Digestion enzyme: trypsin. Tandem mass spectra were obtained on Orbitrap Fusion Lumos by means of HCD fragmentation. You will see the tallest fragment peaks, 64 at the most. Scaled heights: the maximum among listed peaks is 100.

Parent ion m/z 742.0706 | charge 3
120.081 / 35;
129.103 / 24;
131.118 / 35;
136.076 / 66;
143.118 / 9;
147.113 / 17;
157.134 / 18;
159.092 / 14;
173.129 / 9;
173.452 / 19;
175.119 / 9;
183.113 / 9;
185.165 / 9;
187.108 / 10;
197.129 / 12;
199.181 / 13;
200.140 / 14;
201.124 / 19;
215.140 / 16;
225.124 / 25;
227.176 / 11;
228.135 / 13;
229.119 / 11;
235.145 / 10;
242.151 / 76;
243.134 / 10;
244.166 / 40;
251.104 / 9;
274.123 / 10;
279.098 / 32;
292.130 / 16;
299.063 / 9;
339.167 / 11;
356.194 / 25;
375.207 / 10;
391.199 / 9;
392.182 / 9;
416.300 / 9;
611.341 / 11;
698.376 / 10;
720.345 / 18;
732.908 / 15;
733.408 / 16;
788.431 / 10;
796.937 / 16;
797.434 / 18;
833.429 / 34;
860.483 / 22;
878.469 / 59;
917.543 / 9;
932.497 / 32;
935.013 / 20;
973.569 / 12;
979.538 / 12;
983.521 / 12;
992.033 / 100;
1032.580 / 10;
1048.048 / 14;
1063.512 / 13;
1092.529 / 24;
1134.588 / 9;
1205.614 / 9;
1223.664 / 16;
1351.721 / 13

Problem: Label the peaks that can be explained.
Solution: 147.113: y1, 416.300: y3, 860.483: y7, 973.569: y8, 1223.664: y10, 1351.721: y11, 732.908: y12 2+, 796.937: y13 2+, 878.469: y14 2+, 935.013: y15 2+, 992.033: y16 2+, 242.151: b2, 356.194: b3, 129.103: y1-H2O, 200.140: y3-NH3 2+, 788.431: y13-NH3 2+, 225.124: b2-NH3, 339.167: b3-NH3, 173.129: LS-CO internal, 183.113: LS-H2O internal, 201.124: LS internal, 215.140: EI-CO internal, 228.135: NL internal, 229.119: ID internal, 243.134: EI internal, 251.104: SY internal, 292.130: YQ internal, 391.199: NLY internal, 136.076: immonium Y, 733.408: y12 2+ isotope, 797.434: y13 2+ isotope

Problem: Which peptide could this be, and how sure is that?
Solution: LQNLYQLQSYLSEIDRIK
Match confidence: 99%

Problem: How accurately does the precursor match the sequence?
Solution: The error is 0.0 ppm, given a calculated m/z of 742.0706.

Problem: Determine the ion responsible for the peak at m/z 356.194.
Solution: The peak at m/z 356.194 belongs to b3, i.e. the first 3 residues (LQN), charge 1+.

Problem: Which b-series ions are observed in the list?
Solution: b2 and b3.

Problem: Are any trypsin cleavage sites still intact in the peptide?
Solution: The number of missed sites is 1: after R16.